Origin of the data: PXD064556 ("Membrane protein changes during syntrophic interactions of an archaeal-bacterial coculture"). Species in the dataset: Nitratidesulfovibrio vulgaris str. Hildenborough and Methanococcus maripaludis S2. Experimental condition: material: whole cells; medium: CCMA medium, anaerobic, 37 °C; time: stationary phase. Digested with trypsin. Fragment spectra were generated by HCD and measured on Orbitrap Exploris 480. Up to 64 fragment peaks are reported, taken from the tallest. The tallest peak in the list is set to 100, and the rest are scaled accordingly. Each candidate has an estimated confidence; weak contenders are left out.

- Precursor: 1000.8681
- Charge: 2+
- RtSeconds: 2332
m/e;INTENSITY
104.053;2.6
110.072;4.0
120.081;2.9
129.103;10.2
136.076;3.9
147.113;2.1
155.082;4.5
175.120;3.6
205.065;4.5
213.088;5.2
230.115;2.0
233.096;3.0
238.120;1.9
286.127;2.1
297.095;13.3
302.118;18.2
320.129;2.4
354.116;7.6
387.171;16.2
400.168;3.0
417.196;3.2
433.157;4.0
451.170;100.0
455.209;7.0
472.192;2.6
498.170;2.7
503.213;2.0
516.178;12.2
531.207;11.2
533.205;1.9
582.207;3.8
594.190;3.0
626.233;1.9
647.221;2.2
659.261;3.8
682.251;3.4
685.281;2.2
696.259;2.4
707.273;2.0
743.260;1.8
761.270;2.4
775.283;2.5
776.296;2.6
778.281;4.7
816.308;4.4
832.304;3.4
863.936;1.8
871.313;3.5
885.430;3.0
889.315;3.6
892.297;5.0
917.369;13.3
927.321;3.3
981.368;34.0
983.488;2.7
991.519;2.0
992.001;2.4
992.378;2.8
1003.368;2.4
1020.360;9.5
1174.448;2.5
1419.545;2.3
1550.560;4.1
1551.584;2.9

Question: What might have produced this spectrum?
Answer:
  GAPDMGDMGGMPGMGGMPGM[+15.9949]M (probable, 85%)
  GAPDMGDMGGMPGMGGMPGMM[+15.9949] (outside chance, 15%)

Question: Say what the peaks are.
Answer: y(4) at 451.170, y(10) at 981.368, internal PGM[+15.9949] at 302.118, y(4)-CH4SO at 387.171, y(2) at 297.095, y(10)-CH4SO at 917.369, internal PDMGD at 516.178, internal PGMGGM at 531.207, b(11) at 1020.360, y(3) at 354.116, internal PD at 213.088, internal GM[+15.9949] at 205.065, internal PG at 155.082, b(17) at 1550.560, y(4)-H2O at 433.157, y(5) at 582.207, b(10) at 889.315, b(10)-H2O at 871.313, b(9) at 832.304, internal PGMGG at 400.168, y(2)-CH4SO at 233.096, imm(M) at 104.053, b(5) at 472.192, b(13) at 1174.448, b(8) at 775.283, y(7) at 696.259, internal PDMGDM at 647.221, b(7)-H2O at 626.233

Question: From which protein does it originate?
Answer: Thermosome subunit (H0S71_04300, A0A7J9S155, Methanococcus maripaludis), residues 523 to 543; number of other genes with the same peptide: 1.

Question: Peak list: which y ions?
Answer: y2, y3, y4, y5, y7 and y10.

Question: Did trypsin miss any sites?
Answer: Count: 0.